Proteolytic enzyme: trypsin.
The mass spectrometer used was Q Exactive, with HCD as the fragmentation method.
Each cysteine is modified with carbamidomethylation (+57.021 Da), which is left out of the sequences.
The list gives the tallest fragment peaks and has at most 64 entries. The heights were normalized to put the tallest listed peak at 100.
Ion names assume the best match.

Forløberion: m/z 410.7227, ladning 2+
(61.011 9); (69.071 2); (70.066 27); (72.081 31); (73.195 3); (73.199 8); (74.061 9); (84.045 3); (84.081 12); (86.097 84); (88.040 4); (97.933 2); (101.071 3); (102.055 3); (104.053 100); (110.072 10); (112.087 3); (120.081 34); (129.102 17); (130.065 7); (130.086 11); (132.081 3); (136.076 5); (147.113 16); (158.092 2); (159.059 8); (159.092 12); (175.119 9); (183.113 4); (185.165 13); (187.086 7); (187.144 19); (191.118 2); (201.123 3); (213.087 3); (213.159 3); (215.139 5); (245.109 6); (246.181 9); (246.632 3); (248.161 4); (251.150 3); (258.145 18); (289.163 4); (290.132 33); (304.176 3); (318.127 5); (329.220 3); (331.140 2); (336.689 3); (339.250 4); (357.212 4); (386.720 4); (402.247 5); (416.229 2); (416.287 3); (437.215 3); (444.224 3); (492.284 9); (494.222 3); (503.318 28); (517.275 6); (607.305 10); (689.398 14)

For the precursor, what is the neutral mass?
The neutral mass is 819.431 Da, from (m/z − 1.00728) × 2.

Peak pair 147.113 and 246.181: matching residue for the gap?
Gap 99.068: valine (V), residue mass 99.068.

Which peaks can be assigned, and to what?
147.113 y1 +K | 246.181 y2 +V | 416.287 y4 +GL | 503.318 y5 +S | 689.398 y6 +W | 318.127 b2 +MW | 129.102 y1-H2O | 130.086 y1-NH3 | 336.689 y6-NH3^2+ | 290.132 a2 | 185.165 internal LV-CO | 213.159 internal LV | 258.145 internal SGL | 331.140 internal WSG | 357.212 internal SGLV | 444.224 internal WSGL | 72.081 imm. V | 84.081 imm. K-NH3 | 86.097 imm. L/I | 104.053 imm. M | 159.092 imm. W

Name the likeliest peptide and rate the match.
* MWSGLVK	high